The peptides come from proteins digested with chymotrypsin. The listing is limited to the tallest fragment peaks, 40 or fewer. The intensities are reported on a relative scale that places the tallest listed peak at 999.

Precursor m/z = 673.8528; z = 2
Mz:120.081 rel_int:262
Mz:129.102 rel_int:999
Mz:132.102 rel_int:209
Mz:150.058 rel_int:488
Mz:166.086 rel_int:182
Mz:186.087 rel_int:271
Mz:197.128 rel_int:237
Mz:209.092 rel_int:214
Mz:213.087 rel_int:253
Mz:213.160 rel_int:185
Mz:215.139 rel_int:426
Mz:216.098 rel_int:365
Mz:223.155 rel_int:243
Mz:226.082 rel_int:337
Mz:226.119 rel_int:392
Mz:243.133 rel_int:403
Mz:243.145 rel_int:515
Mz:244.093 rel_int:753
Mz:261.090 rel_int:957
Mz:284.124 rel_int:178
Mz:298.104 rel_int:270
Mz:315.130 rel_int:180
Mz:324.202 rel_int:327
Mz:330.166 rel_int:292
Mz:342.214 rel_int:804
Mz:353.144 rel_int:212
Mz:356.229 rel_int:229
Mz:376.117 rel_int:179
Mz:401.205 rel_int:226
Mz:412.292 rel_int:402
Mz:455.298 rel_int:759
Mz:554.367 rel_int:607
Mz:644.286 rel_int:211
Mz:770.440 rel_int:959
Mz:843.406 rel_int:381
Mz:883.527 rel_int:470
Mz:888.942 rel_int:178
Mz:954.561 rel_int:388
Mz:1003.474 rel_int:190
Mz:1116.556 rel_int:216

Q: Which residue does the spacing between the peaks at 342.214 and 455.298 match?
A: Observed difference: 113.084. Matching residue: leucine or isoleucine (L/I). Residue mass: 113.084.

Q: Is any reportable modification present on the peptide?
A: Modifications to report: none.

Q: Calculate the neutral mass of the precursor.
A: 1345.691 Da, the result of (m/z minus 1.00728) times 2.

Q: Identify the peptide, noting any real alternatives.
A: NKVIVSELANEM
Certainty: confident
Alternative assignments: none

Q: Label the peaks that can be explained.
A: 150.058 [y(1) +M]; 243.145 [b(2) +NK]; 342.214 [b(3) +V]; 455.298 [b(4) +I]; 554.367 [b(5) +V]; 770.440 [b(7) +SE]; 883.527 [b(8) +L]; 954.561 [b(9) +A]; 261.090 [y(2)-H2O]; 376.117 [y(3)-NH3]; 226.119 [b(2)-NH3]; 324.202 [b(3)-H2O]; 186.087 [int(AN)]; 213.160 [int(VI)]; 215.139 [int(EL-CO)]; 216.098 [int(NE-CO)]; 226.082 [int(NE-H2O)]; 243.133 [int(EL)]; 244.093 [int(NE)]; 315.130 [int(ANE)]; 330.166 [int(SEL)]; 401.205 [int(SELA)]

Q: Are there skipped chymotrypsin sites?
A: The peptide has 1, after L8.